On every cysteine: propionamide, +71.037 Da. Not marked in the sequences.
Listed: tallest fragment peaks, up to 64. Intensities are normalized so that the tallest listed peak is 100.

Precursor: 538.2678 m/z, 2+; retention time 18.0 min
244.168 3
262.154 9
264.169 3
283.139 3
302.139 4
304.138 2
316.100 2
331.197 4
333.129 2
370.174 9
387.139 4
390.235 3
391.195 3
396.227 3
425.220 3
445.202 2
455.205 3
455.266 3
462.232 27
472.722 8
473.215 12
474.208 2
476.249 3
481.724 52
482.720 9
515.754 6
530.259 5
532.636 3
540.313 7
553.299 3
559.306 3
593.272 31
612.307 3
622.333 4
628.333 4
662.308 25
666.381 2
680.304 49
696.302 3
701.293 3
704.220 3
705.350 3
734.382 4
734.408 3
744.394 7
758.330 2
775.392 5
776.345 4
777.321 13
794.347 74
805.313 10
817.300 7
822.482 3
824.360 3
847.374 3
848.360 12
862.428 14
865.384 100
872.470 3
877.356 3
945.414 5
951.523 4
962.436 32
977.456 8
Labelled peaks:
865.384: y8
794.347: y7
481.724: y9++
680.304: y6
962.436: y9
593.272: y5
462.232: y4
777.321: y7-NH3
473.215: y9-NH3++
848.360: y8-NH3
262.154: y2
370.174: int PANS
472.722: y9-H2O++
945.414: y9-NH3
776.345: y7-H2O
283.139: int PAN
847.374: y8-H2O
396.227: b4
391.195: y3
264.169: b3-H2O
445.202: y4-NH3
What it could be:
  LPANSMAESR, probability 99%
Modified residues: none
Formula: C43H74N14O16S
Theoretical neutral mass: 1074.5128 Da
Error: +7.7 ppm
Matched intensity: 70%
Protein: Plasma membrane calcium-transporting ATPase 4 (ATP2B4, P23634)
Position in protein: 9-18
Taxon: Homo sapiens
Measured neutral mass: 1074.521 Da
Termini: one end was not made by the enzyme
Stretches of unproven order: S9-R10

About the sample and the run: The sample comes from Homo sapiens. Experimental condition: material: cerebral cortex; clinical group: Alzheimer disease; extract: sarkosyl-insoluble fraction. Cleaved with trypsin. Acquisition was done on timsTOF Pro.